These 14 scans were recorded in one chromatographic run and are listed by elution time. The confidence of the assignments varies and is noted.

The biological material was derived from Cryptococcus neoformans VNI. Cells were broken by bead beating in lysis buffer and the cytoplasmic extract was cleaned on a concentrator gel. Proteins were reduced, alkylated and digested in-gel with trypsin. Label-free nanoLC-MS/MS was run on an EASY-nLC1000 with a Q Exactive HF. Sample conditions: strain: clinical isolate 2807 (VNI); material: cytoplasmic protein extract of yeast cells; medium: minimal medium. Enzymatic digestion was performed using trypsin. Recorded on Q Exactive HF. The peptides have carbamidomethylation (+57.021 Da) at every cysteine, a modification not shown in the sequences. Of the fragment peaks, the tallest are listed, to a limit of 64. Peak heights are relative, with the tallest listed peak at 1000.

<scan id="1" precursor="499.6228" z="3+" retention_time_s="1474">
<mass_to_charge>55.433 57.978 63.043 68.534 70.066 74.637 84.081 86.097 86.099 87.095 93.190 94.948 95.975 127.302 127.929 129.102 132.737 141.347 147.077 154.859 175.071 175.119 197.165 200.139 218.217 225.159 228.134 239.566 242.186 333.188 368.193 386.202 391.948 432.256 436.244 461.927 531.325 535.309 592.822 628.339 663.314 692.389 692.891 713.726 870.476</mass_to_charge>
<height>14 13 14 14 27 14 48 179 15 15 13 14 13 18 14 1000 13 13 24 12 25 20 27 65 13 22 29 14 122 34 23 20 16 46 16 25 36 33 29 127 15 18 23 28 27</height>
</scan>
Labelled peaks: 86.10 (immonium L/I) | 628.34 (y12++) | 242.19 (b2+) | 84.08 (immonium K-NH3) | 432.26 (y4+) | 531.33 (y5+) | 333.19 (y3+) | 535.31 (y10++) | 592.82 (y11++) | 70.07 (immonium P) | 870.48 (y8+) | 461.93 (y13+++) | 692.89 (y13++ isotope) | 225.16 (b2-NH3+) | 386.20 (KADA internal) | 175.12 (y1+) | 692.39 (y13++)
Assignment: IKADAKPNQVVSAR (confidence 0.99)
Molecular formula: C64H113N21O20 | Theoretical neutral mass: 1495.8471 Da | Error: -0.3 ppm | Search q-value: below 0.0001 | Protein: Large subunit ribosomal protein L28e (CNAG_04068, J9VHC1) | Protein positions: 65-78

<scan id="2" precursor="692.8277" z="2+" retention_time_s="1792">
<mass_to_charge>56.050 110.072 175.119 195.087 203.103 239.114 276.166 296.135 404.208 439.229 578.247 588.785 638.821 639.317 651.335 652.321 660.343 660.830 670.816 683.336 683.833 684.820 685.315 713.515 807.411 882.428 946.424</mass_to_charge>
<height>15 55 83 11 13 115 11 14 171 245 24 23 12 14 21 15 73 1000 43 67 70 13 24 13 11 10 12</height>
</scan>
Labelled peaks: 660.83 (p-CH4SO++) | 439.23 (y3+) | 404.21 (y6++) | 175.12 (y1+) | 578.25 (b5+) | 203.10 (b2+) | 946.42 (b8+) | 807.41 (y6+) | 276.17 (y2+) | 882.43 (b8-CH4SO+)
Assignment: TTM[Oxidation]IDRPDYTR (confidence 0.99)
Molecular formula: C57H93N17O21S | Theoretical neutral mass: 1383.6453 Da | Error: -3.2 ppm | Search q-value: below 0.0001 | Protein: Glucose-methanol-choline oxidoreductase (CNAG_05258, J9VS38) | Protein positions: 77-87

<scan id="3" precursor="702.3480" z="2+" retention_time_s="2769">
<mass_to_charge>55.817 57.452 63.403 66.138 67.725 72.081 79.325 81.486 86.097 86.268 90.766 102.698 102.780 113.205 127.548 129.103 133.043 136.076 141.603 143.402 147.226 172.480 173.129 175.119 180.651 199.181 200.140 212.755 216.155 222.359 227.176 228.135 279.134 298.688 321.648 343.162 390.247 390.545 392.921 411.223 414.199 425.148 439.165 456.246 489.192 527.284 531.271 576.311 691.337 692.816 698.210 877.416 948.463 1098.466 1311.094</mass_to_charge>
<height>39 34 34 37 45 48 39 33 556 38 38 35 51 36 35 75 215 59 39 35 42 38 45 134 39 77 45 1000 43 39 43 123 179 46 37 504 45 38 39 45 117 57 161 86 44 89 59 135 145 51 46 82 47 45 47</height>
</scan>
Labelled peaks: 86.10 (immonium L/I) | 343.16 (b3+) | 691.34 (y6+) | 576.31 (y5+) | 175.12 (y1+) | 228.14 (b2+) | 414.20 (NDLA internal) | 527.28 (b5+) | 456.25 (b4+) | 877.42 (y7+) | 531.27 (y9++) | 948.46 (y8+) | 390.25 (y3+) | 200.14 (a2+)
Assignment: INDLAWDGESKR (confidence 0.99)
Molecular formula: C60H94N18O21 | Theoretical neutral mass: 1402.6841 Da | Error: -1.9 ppm | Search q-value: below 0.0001 | Protein: WD-repeat protein (CNAG_01547, J9VTG9) | Protein positions: 105-116

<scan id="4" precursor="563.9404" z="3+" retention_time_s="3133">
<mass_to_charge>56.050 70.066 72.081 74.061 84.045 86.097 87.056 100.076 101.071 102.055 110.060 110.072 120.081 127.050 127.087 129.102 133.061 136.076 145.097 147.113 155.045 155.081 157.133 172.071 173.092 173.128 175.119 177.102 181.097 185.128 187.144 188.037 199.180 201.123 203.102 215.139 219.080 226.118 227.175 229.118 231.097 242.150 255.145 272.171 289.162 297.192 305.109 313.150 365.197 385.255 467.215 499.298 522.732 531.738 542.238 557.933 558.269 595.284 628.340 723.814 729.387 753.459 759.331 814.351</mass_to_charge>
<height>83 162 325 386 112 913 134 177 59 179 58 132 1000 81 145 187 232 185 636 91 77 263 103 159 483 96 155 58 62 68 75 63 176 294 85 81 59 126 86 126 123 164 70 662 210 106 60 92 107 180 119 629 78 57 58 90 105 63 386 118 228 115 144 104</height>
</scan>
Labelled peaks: 120.08 (immonium F) | 86.10 (immonium L/I) | 272.17 (y2+) | 499.30 (y4+) | 74.06 (immonium T) | 628.34 (y5+) | 729.39 (y6+) | 385.26 (y3+) | 102.06 (immonium E) | 70.07 (immonium P) | 172.07 (GGG internal) | 175.12 (y1+) | 87.06 (immonium N) | 110.07 (immonium H) | 231.10 (TE internal) | 84.05 (immonium E-H2O) | 365.20 (y6++) | 558.27 (p-H2O+++ isotope) | 814.35 (b9+) | 557.93 (p-H2O+++) | 203.10 (TE-CO internal) | 215.14 (IT internal) | 522.73 (b11-H2O++) | 187.14 (IT-CO internal) | 255.15 (y2-NH3+) | 542.24 (b5+) | 531.74 (b11++)
Assignment: GM[Oxidation]SHITGGGFTENIPR (confidence 0.99)
Molecular formula: C71H112N22O24S | Theoretical neutral mass: 1688.7941 Da | Error: +3.1 ppm | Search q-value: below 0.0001 | Protein: Bifunctional purine biosynthetic protein ADE5,7 (ADE57, J9VYP5) | Protein positions: 695-710

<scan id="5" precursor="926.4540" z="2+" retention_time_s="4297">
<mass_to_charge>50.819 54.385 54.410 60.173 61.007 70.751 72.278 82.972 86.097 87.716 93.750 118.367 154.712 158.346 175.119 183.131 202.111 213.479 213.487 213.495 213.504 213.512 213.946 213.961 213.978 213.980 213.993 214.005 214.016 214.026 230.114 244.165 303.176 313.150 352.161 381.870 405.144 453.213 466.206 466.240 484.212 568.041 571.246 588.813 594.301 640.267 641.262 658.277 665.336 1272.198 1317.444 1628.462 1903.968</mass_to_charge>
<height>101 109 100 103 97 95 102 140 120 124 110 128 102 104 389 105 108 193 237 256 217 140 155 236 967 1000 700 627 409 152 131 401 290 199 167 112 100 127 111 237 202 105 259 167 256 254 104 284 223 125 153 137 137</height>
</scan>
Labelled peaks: 175.12 (y1+) | 303.18 (y2+) | 658.28 (b9-H2O+) | 571.25 (b8-H2O+) | 594.30 (y4+) | 466.24 (y3+) | 665.34 (y5+) | 484.21 (b7-H2O+) | 313.15 (b4-H2O+) | 588.81 (y10++) | 230.11 (b3+) | 86.10 (immonium L/I)
Assignment: GATTGGGSSPPGFLAQYQR (confidence 0.90)
Molecular formula: C80H122N24O27 | Theoretical neutral mass: 1850.8911 Da | Error: +1.3 ppm | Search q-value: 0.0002 | Protein: Capsular associated protein (CNAG_07554, J9VN83) | Protein positions: 399-417

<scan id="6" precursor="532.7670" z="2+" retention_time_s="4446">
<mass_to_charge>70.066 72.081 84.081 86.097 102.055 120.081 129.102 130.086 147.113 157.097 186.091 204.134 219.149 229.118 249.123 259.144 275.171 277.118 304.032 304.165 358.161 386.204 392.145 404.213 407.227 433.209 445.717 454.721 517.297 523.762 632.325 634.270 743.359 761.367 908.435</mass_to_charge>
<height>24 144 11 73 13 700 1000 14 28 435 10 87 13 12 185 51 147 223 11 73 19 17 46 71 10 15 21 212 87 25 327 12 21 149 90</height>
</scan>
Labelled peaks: 129.10 (a2+) | 120.08 (immonium F) | 157.10 (b2+) | 632.33 (y6+) | 277.12 (FE internal) | 454.72 (y8++) | 249.12 (FE-CO internal) | 761.37 (y7+) | 275.17 (y3+) | 72.08 (immonium V) | 908.44 (y8+) | 517.30 (y5+) | 204.13 (y2+) | 304.17 (b3+) | 86.10 (immonium L/I) | 404.21 (y4+) | 392.15 (FED internal) | 147.11 (y1+) | 523.76 (p-H2O++) | 743.36 (y7-H2O+) | 445.72 (y8-H2O++) | 358.16 (EDL internal) | 386.20 (y4-H2O+) | 433.21 (b4+) | 130.09 (y1-NH3+) | 102.06 (immonium E) | 229.12 (DL internal) | 84.08 (immonium K-NH3)
Assignment: GVFEDLEAGK (confidence 0.99)
Molecular formula: C47H73N11O17 | Theoretical neutral mass: 1063.5186 Da | Error: +0.8 ppm | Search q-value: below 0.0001 | Protein: alcohol dehydrogenase (CNAG_07745, J9VTL4) | Protein positions: 401-410

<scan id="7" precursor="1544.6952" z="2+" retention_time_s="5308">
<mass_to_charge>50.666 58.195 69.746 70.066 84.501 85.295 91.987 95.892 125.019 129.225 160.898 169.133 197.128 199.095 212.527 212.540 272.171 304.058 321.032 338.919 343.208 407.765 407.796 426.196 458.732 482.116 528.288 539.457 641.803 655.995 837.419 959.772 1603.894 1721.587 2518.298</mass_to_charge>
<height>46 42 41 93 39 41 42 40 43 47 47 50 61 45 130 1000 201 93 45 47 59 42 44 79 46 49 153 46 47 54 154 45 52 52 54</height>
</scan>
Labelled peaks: 272.17 (y2+) | 837.42 (y8+) | 528.29 (y5+) | 70.07 (immonium P) | 426.20 (b5+) | 343.21 (y3+)
Assignment: GGDPVVCNAQDGSGYNNANFLTPPDGQAPR (confidence 0.60); other (confidence 0.40)

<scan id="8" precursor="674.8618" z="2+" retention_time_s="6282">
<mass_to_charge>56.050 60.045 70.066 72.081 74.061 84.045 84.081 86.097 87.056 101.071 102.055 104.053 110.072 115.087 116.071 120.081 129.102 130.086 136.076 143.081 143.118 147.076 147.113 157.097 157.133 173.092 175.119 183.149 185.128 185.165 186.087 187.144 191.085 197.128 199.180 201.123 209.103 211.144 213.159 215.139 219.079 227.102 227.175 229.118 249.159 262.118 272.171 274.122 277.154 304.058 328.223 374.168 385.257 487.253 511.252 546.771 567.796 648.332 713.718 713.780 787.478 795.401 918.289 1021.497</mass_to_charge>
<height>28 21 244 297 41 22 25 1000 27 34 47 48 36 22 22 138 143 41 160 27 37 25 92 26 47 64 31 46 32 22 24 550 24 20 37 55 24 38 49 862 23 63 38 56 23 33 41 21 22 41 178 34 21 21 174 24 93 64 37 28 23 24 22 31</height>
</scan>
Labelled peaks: 86.10 (immonium L/I) | 215.14 (b2+) | 187.14 (a2+) | 70.07 (immonium P) | 328.22 (b3+) | 511.25 (y8++) | 129.10 (y1-H2O+) | 120.08 (immonium F) | 567.80 (y9++) | 147.11 (y1+) | 648.33 (y5+) | 227.10 (PE internal) | 102.06 (immonium E) | 183.15 (LP-CO internal) | 130.09 (y1-NH3+) | 74.06 (a1+) | 227.18 (IL internal) | 211.14 (LP internal) | 199.18 (IL-CO internal) | 101.07 (immonium Q) | 374.17 (PEF internal) | 1021.50 (y8+) | 84.08 (immonium K-NH3) | 795.40 (y6+) | 84.05 (immonium E-H2O) | 487.25 (LPEF internal) | 197.13 (b2-H2O+)
Assignment: TILPEFPQFEK (confidence 0.99)
Molecular formula: C65H97N13O18 | Theoretical neutral mass: 1347.7075 Da | Error: +1.2 ppm | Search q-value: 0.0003 | Protein: 60S acidic ribosomal protein P0 (CNAG_03577, J9VVZ9) | Protein positions: 65-75

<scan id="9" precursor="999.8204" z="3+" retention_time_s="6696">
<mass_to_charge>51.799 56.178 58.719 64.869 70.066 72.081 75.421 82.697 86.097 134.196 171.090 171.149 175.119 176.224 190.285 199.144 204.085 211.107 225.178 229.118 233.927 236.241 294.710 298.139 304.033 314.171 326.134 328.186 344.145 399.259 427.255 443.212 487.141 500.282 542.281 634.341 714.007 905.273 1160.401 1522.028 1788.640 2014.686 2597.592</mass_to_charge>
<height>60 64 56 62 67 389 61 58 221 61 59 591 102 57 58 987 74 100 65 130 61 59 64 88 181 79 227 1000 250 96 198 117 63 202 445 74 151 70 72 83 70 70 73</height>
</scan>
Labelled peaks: 328.19 (b3+) | 199.14 (b2+) | 171.15 (a2+) | 542.28 (b5+) | 72.08 (immonium V) | 344.15 (EVD internal) | 326.13 (EVD-H2O internal) | 86.10 (immonium L/I) | 500.28 (y4+) | 427.26 (b4+) | 229.12 (VE internal) | 443.21 (VEVD internal) | 175.12 (y1+) | 211.11 (VE-H2O internal) | 399.26 (a4+) | 70.07 (immonium P)
Assignment: VVEVDPSPYCIVASETVIHTEGDPLDR (confidence 0.60); other (confidence 0.40)

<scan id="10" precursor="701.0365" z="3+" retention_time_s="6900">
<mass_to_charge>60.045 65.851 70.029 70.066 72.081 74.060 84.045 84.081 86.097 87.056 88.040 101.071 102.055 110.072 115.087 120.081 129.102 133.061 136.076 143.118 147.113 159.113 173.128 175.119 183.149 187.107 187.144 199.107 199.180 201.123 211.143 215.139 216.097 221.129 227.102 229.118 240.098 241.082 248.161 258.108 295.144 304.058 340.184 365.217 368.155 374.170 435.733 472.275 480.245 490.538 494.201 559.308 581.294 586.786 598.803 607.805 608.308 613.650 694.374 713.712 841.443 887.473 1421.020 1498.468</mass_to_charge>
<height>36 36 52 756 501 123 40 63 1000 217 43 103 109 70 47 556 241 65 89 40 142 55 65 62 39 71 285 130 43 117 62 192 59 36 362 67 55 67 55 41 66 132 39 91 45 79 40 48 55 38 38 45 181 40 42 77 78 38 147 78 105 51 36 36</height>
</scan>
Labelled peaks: 86.10 (immonium L/I) | 70.07 (immonium P) | 120.08 (immonium F) | 227.10 (PE internal) | 187.14 (a2+) | 129.10 (y1-H2O+) | 87.06 (immonium N) | 215.14 (b2+) | 581.29 (y5+) | 694.37 (y6+) | 147.11 (y1+) | 199.11 (PE-CO internal) | 74.06 (y1++) | 201.12 (y2-NH3+) | 102.06 (immonium E) | 841.44 (y7+) | 365.22 (y3+) | 374.17 (PEF internal) | 608.31 (y10++ isotope) | 607.81 (y10++) | 295.14 (FF internal) | 84.08 (immonium K-NH3) | 216.10 (TN internal) | 480.25 (y4+) | 887.47 (b8+) | 472.28 (b4+) | 559.31 (b5+) | 88.04 (immonium D) | 598.80 (y10-H2O++) | 435.73 (b8-NH3++) | 84.05 (immonium E-H2O) | 60.05 (immonium S)
Assignment: TLKESLTNPEFFITDFAK (confidence 0.99)
Molecular formula: C98H149N21O30 | Theoretical neutral mass: 2100.0779 Da | Error: +4.6 ppm | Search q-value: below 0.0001 | Protein: Ubiquitin-activating enzyme E1 1 (CNAG_00136, J9VE11) | Protein positions: 273-290

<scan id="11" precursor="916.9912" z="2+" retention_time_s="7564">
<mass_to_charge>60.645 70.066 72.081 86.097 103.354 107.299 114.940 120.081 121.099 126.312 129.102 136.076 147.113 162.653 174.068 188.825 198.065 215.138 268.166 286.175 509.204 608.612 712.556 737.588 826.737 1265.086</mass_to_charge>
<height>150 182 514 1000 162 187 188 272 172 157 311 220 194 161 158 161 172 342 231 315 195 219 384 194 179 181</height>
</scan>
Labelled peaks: 86.10 (immonium L/I) | 72.08 (immonium V) | 215.14 (b2+) | 286.18 (b3+) | 129.10 (y1-H2O+) | 268.17 (b3-H2O+) | 509.20 (y4+) | 147.11 (y1+)
Assignment: ITAIEELAGVTILCSDK (confidence 0.90)
Molecular formula: C79H137N19O28S | Theoretical neutral mass: 1831.9601 Da | Error: +4.2 ppm | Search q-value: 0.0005 | Protein: Plasma membrane ATPase (CNAG_06400, J9VWK6) | Protein positions: 382-398

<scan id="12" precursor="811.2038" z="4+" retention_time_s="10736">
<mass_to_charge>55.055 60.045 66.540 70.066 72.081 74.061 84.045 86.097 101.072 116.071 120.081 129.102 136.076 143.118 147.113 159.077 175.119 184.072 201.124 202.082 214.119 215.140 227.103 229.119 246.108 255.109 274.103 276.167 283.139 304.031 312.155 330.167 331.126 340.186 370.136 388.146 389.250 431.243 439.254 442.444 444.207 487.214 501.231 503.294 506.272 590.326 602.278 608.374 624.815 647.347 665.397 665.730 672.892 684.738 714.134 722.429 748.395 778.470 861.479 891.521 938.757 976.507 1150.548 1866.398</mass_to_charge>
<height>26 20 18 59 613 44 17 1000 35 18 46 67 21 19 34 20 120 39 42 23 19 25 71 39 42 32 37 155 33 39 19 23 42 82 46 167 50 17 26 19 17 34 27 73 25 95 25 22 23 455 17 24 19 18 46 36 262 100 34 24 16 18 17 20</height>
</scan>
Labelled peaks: 86.10 (immonium L/I) | 72.08 (immonium V) | 647.35 (y6+) | 748.40 (y7+) | 276.17 (y2+) | 175.12 (y1+) | 778.47 (b14++) | 590.33 (y5+) | 340.19 (LPE internal) | 503.29 (y4+) | 227.10 (PE internal) | 70.07 (immonium P) | 389.25 (y3+) | 74.06 (immonium T) | 246.11 (TGS internal) | 331.13 (GSAD internal) | 201.12 (LS internal) | 229.12 (VE internal) | 184.07 (SN-H2O internal) | 274.10 (SAD internal) | 861.48 (y8+) | 439.25 (EVLP internal) | 215.14 (TI internal) | 665.73 (b18+++ isotope) | 891.52 (b16++) | 330.17 (LSE internal) | 624.82 (y13++) | 202.08 (SN internal) | 159.08 (SA internal) | 60.05 (immonium S) | 312.16 (LSE-H2O internal) | 214.12 (VGG internal) | 976.51 (y9+) | 665.40 (b18+++) | 431.24 (y8++) | 84.05 (immonium E-H2O)
Assignment: KLSETTITKLVEVLPELVGGSADLTGSNLTR (confidence 0.90)
Molecular formula: C141H245N37O49 | Theoretical neutral mass: 3240.7817 Da | Error: +1.4 ppm | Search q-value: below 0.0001 | Protein: Transketolase (CNAG_07445, J9VL23) | Protein positions: 361-391

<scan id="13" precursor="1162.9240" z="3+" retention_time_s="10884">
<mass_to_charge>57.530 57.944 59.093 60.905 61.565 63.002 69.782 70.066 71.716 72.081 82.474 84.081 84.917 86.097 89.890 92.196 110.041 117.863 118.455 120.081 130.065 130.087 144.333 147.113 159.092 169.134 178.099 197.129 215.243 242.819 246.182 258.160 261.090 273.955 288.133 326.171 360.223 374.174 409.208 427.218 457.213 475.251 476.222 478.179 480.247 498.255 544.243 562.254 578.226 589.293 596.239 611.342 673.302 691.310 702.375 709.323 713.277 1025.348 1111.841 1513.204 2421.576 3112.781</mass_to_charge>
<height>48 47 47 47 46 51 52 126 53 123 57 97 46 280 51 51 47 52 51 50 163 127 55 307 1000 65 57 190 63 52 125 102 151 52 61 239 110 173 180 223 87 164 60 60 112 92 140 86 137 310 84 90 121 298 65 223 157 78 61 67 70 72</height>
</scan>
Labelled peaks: 159.09 (immonium W) | 589.29 (y5+) | 147.11 (y1+) | 691.31 (b6-H2O+) | 86.10 (immonium L/I) | 326.17 (PVE internal) | 427.22 (PITD internal) | 709.32 (b6+) | 197.13 (VP internal) | 374.17 (b3+) | 475.25 (y4+) | 261.09 (b2+) | 544.24 (b5-H2O+) | 130.09 (y1-NH3+) | 70.07 (immonium P) | 246.18 (y2+) | 72.08 (immonium V) | 360.22 (y3+) | 84.08 (immonium K-NH3) | 498.26 (PVETA internal) | 611.34 (PVETAI internal) | 457.21 (b4-H2O+) | 562.25 (b5+) | 702.38 (y6+) | 169.13 (VP-CO internal) | 288.13 (TW internal) | 120.08 (immonium F)
Assignment: EMITSFPITDPSGLTWVPVETAINNAINDNVK (confidence 0.90)
Molecular formula: C155H244N38O51S | Theoretical neutral mass: 3485.7388 Da | Error: +3.2 ppm | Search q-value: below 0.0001 | Protein: Presequence protease, mitochondrial (CNAG_01339, J9VMX9) | Protein positions: 551-582

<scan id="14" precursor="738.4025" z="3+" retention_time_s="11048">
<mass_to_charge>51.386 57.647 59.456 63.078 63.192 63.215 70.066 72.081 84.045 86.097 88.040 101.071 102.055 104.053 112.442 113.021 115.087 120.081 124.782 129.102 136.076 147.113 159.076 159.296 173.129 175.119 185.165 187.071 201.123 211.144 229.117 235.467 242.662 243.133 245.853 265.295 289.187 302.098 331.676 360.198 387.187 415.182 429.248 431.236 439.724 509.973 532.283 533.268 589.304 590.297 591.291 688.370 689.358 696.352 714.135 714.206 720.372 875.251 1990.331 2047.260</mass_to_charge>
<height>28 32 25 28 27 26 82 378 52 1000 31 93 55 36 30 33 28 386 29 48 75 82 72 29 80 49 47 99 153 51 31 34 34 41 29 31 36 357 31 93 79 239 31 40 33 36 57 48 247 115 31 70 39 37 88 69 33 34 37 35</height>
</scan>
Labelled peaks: 86.10 (immonium L/I) | 120.08 (immonium F) | 72.08 (immonium V) | 302.10 (b3+) | 589.30 (y6+) | 415.18 (b4+) | 201.12 (DL-CO internal) | 187.07 (b2+) | 101.07 (immonium Q) | 360.20 (y3+) | 70.07 (immonium P) | 387.19 (a4+) | 159.08 (a2+) | 688.37 (y7+) | 532.28 (y5+) | 84.05 (immonium Q-NH3) | 211.14 (LP internal) | 175.12 (y1+) | 431.24 (y4+) | 696.35 (b7+) | 229.12 (DL internal) | 88.04 (a1+)
Assignment: DADLPLALQSVLFAAVGTAGQR (confidence 0.90)
Molecular formula: C98H161N27O31 | Theoretical neutral mass: 2212.1852 Da | Error: +0.2 ppm | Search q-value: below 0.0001 | Protein: aldehyde dehydrogenase (NAD(+)) (CNAG_00735, J9VME7) | Protein positions: 334-355